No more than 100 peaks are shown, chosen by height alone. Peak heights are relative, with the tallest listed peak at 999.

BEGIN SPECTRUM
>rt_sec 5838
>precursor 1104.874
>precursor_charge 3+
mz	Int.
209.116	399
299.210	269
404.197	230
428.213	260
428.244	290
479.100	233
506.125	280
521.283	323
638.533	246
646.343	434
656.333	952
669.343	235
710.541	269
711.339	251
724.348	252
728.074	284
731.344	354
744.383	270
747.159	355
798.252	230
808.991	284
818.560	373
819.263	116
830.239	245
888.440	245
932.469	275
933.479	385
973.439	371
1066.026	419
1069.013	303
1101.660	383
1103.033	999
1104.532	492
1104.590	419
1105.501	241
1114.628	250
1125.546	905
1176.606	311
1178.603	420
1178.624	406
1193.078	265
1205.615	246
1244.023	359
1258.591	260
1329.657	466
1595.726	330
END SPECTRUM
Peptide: SPISPAFSTSEDDIFSWVGIIMYLPTADPR
Confidence in the match: 0.60
Matched peaks:
656.33: y6
933.48: y16++
1176.61: y10
932.47: y8
888.44: b9

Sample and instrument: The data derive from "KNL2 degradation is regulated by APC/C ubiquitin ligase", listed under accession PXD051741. The sample derives from Arabidopsis thaliana. Experimental condition: extract: IgG bead affinity purification, in-gel tryptic digest. Cleaved with trypsin. Which instrument? maXis.